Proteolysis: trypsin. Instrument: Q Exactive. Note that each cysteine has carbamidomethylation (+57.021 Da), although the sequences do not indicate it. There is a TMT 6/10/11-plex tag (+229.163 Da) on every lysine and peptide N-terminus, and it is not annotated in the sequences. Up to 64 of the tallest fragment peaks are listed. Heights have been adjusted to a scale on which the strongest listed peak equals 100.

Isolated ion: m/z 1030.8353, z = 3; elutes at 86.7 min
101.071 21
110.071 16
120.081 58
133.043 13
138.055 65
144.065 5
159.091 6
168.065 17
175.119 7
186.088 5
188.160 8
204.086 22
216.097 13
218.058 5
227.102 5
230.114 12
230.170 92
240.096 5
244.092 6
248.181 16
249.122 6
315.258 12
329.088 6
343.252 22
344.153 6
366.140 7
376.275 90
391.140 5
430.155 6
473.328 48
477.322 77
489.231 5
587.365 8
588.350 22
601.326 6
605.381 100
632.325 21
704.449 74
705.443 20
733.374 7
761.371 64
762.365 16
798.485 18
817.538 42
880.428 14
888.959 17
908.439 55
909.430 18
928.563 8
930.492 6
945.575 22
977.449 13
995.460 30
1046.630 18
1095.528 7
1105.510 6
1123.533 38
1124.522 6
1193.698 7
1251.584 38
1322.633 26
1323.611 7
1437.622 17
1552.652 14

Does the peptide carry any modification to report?
No modifications to list.

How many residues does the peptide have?
22 residues in total.

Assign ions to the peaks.
376.275 (y1 +K), 477.322 (y2 +T), 605.381 (y3 +Q), 704.449 (y4 +V), 817.538 (y5 +L), 945.575 (y6 +Q), 1046.630 (y7 +T), 1193.698 (y8 +F), 343.252 (b1 +I), 632.325 (b3 +CE), 761.371 (b4 +E), 908.439 (b5 +F), 995.460 (b6 +S), 1123.533 (b7 +Q), 1251.584 (b8 +Q), 1322.633 (b9 +A), 1552.652 (b11 +DD), 587.365 (y3-H2O), 588.350 (y3-NH3), 928.563 (y6-NH3), 977.449 (b6-H2O), 1105.510 (b7-H2O), 315.258 (a1), 733.374 (a4), 1095.528 (a7), 186.088 (QG internal), 216.097 (SQ internal), 218.058 (GC internal), 230.114 (TQ internal), 244.092 (DQ internal), 249.122 (FT internal), 344.153 (SQQ internal), 430.155 (QADD internal), 101.071 (immonium Q), 120.081 (immonium F), 133.043 (immonium C(cam)), 230.170 (intact tag)

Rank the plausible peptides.
ICEEFSQQADDQGCFTQLVQTK [0.99]

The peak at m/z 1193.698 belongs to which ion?
m/z 1193.698 is due to y8, that is, the last 8 residues (FTQLVQTK), charge 1+.

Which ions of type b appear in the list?
b1, b3, b4, b5, b6, b7, b8, b9 and b11.